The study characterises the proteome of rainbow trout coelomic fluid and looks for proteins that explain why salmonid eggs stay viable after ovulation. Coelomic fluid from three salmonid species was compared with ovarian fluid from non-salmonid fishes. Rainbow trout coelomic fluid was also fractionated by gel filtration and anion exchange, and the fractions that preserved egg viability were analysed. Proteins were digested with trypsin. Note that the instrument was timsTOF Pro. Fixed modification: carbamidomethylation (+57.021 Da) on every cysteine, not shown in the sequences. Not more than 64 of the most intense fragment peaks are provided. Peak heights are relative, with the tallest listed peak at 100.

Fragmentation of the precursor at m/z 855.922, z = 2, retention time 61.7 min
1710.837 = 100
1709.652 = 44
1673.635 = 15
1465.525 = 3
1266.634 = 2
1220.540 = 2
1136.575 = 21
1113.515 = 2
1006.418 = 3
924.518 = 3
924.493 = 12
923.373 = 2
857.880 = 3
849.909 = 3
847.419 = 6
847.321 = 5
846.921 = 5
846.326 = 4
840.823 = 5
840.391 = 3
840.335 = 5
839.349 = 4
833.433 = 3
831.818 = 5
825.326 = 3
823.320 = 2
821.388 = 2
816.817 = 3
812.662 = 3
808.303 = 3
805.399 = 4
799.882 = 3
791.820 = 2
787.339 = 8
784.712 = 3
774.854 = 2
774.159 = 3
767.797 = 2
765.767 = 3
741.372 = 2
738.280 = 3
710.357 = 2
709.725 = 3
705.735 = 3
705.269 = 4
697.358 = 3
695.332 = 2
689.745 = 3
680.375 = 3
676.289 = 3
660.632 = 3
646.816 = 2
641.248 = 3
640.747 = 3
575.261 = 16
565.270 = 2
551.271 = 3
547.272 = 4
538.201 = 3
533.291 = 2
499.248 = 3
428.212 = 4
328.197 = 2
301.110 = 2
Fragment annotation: y6+ 680.375, y8+ +PF 924.493, y10+ +PD 1136.575, y12++ +KE 697.358, y14++ +SE 805.399, b5+ 575.261, b7+ +PD 787.339, y3-NH3+ 328.197, b4-H2O+ 428.212, a5+ 547.272, parent-H2O++ 846.921, parent-NH3++ 847.419, parent+ 1710.837
Sequence: TSEKEPDPFSFTIGR - fairly confident
Modified residues: none
Calculated mass: 1709.8261 Da
Share of listed intensity explained: 48%
Bond coverage: 5 of 14
Order not shown by the fragments: S2-E3, K4-E5, P6-D7, P8-F9, S10-R15